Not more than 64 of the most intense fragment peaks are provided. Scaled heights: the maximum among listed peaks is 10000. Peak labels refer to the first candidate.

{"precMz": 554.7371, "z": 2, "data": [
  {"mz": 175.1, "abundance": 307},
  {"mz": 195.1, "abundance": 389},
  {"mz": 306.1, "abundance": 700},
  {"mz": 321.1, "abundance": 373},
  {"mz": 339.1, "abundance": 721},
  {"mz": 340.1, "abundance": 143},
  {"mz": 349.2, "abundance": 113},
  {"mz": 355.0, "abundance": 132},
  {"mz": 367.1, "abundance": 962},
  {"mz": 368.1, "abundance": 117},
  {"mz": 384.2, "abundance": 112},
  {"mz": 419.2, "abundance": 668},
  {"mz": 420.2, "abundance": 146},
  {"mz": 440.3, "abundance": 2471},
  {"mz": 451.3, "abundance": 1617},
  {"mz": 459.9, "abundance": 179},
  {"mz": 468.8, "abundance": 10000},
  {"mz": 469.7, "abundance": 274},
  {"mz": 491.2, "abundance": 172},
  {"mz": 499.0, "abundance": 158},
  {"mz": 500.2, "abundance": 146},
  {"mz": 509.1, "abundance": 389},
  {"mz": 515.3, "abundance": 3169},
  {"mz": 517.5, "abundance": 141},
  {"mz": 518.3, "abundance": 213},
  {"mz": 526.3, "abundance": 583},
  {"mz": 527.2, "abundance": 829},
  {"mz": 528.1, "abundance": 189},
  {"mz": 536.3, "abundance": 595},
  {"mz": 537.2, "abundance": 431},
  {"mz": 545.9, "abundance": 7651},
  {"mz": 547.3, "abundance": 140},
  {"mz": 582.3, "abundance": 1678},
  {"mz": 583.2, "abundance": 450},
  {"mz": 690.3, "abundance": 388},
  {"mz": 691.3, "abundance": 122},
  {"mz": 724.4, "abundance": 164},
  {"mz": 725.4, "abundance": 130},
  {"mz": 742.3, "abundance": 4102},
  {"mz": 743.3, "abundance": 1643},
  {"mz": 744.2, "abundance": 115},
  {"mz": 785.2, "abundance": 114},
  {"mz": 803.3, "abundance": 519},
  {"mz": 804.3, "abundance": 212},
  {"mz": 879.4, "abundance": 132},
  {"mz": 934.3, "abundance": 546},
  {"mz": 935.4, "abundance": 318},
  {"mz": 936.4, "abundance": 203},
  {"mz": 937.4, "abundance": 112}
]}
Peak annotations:
175.1,y1 +R
306.1,y2 +M
419.2,y3 +L
582.3,y4 +Y
742.3,y5 +C(+57.02)
440.3,y6^2+ +H
468.8,y7^2+ +G
526.3,y8^2+ +D
367.1,b4
527.2,b5 +C(+57.02)
690.3,b6 +Y
803.3,b7 +L
934.3,b8 +M
509.1,b5-H2O
339.1,a4
545.9,precursor-H2O^2+
368.1,b4 isotope
420.2,y3 isotope
528.1,b5 isotope
583.2,y4 isotope
691.3,b6 isotope
743.3,y5 isotope
804.3,b7 isotope
935.4,b8 isotope
Plausible peptides:
1. GDGHC(+57.02)YLMR [very strong]
Theoretical neutral mass: 1107.4590 Da | Bond coverage: 8 of 8 | Protein: Apple domain-containing protein (CHLRE_09g397660v5, A0A2K3DER4) | Residues: 249-257 | Taxon: Chlamydomonas reinhardtii

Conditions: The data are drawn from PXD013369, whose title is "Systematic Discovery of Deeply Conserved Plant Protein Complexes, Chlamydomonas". The sample was obtained from Chlamydomonas reinhardtii. Sample conditions: run type: fraction series; strain: UTEX 2337 (cell wall-less); material: whole cells; extract: nuclear extract (CelLytic PN kit); method: size exclusion fractionation (BioSep-SEC-s4000), Orbitrap Fusion; fraction: 14. The enzyme used for digestion was trypsin. Expect fragment mass errors of up to 0.5 m/z.